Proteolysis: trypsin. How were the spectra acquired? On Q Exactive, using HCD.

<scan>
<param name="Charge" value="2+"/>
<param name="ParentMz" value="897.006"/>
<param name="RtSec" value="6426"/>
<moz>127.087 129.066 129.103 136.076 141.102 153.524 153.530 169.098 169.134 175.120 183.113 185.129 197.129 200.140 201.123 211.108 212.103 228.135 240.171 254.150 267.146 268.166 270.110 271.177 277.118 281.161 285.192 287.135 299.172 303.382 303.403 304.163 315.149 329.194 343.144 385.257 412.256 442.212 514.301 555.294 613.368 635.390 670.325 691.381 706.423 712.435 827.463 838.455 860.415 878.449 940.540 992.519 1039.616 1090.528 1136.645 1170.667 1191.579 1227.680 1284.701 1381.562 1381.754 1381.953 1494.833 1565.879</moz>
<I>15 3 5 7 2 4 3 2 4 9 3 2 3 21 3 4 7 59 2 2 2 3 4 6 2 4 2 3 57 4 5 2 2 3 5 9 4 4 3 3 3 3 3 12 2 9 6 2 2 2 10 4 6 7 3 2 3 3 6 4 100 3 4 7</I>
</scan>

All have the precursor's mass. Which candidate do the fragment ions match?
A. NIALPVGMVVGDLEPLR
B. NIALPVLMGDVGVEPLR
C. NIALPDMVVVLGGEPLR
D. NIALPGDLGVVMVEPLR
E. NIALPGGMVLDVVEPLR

E, which is NIALPGGMVLDVVEPLR.

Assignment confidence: firm
Identified fragments: y1 at 175.120; internal IA at 185.129; a2 at 200.140; b2-NH3 at 211.108; internal PGG at 212.103; b2 at 228.135; internal LPG at 268.166; a3 at 271.177; b3-H2O at 281.161; b3 at 299.172; internal PGGM at 343.144; y3 at 385.257; b4 at 412.256; internal PGGMV at 442.212; y4 at 514.301; internal PGGMVL at 555.294; y5 at 613.368; y13++ at 691.381; y6 at 712.435; y7 at 827.463; y8 at 940.540; y9 at 1039.616; y10 at 1170.667; y11 at 1227.680; y12 at 1284.701; y13 at 1381.754; y14 at 1494.833; y15 at 1565.879